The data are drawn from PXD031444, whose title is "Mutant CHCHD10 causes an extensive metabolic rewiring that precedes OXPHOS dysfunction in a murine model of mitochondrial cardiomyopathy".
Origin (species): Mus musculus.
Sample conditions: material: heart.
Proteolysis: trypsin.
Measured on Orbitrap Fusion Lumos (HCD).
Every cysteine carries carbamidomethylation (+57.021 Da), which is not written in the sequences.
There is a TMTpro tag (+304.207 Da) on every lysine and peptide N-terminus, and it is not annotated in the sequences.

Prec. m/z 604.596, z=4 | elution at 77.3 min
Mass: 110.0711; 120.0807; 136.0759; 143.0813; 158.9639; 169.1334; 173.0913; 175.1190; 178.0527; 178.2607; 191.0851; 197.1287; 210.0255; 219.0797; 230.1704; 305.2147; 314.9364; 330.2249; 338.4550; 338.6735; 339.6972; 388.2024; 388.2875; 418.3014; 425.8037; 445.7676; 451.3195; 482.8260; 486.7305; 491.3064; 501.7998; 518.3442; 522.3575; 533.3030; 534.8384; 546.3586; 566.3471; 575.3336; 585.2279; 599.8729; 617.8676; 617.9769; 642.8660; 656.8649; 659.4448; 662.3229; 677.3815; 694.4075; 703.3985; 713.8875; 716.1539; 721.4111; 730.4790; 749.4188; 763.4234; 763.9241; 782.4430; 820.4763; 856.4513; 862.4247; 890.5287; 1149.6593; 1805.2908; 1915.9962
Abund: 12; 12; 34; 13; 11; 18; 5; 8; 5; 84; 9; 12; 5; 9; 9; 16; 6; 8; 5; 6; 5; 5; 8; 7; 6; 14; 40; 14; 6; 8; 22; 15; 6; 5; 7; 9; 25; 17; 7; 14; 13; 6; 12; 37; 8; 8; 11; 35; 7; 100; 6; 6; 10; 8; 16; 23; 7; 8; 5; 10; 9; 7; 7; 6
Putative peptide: VRDVLDFYNVPVQDK (prob. 0.99)
Calculated monoisotopic mass: 2414.3455 Da
Explained intensity: 50%
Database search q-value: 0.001
Protein: Large ribosomal subunit protein mL50 (Mrpl50, Q8VDT9)
Position in protein: 124-138
Protein's organism: Mus musculus
Observed mass: 2414.355 Da
Order not fixed by the main ion series: V1-D6, P11-V12
Annotation:
451.32 → y1
566.35 → y2
694.41 → y3
890.53 → y5
445.77 → y5^2
501.80 → b6^2
1149.66 → b7
575.33 → b7^2
656.86 → b8^2
713.89 → b9^2
763.42 → b10^2
677.38 → y3-NH3
169.13 → internal VP-CO
197.13 → internal VP
120.08 → imm(F)
136.08 → imm(Y)
305.21 → cleaved tag
763.92 → b10^2 isotope